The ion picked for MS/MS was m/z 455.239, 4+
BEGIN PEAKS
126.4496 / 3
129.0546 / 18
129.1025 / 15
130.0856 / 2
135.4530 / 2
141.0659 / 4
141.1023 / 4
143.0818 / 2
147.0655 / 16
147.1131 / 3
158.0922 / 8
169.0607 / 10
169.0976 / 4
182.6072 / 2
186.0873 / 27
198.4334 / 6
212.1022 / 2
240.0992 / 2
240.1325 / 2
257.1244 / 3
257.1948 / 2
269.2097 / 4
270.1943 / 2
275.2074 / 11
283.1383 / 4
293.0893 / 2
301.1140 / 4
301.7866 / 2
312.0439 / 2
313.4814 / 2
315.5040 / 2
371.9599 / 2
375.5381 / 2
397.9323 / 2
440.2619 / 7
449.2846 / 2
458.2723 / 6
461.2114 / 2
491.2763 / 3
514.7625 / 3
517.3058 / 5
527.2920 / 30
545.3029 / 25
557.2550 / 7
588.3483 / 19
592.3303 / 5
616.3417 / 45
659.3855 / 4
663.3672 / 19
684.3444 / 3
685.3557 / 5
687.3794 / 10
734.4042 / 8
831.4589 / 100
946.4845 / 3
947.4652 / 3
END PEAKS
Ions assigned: 147.11 [y1 +K]; 275.21 [y2 +K]; 592.33 [y5 +TTD]; 663.37 [y6 +A]; 734.40 [y7 +A]; 831.46 [y8 +P]; 946.48 [y9 +D]; 270.19 [b2 +RL]; 458.27 [b4 +ST]; 545.30 [b5 +S]; 616.34 [b6 +A]; 687.38 [b7 +A]; 129.10 [y1-H2O]; 130.09 [y1-NH3]; 257.19 [y2-H2O]; 440.26 [b4-H2O]; 527.29 [b5-H2O]; 517.31 [a5]; 588.35 [a6]; 659.39 [a7]; 141.10 [internal PA-CO]; 143.08 [internal AA]; 158.09 [internal AN-CO]; 169.10 [internal PA]; 186.09 [internal AN]; 240.13 [internal PAA]; 257.12 [internal AAN]; 301.11 [internal NAD]; 557.26 [internal PAATTD]
Hits:
- RLSTSAANADPAATTDKK (0.99)
PTMs: none; Calculated mass: 1816.9279 Da; Backbone bonds with an ion: 12 of 17; Protein match: Uncharacterized protein (SMACR_01839, A0A8S9A0M4); Residues: 60-77; Organism: Sordaria macrospora; Measured neutral mass: 1816.927 Da; Stretches of unproven order: R1-L2, S3-T4, N8-A9, T14-D16

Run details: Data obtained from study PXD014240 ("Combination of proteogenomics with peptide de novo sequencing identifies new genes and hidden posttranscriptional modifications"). The biological material was derived from Sordaria macrospora. The sample: strain: R19027 (wild type); genotype: wild type; genome: PRJNA391581; material: mycelium; time: 7 days; medium: BMM liquid medium; method: trypsin digestion, pH 8. Enzymatic digestion was performed using trypsin.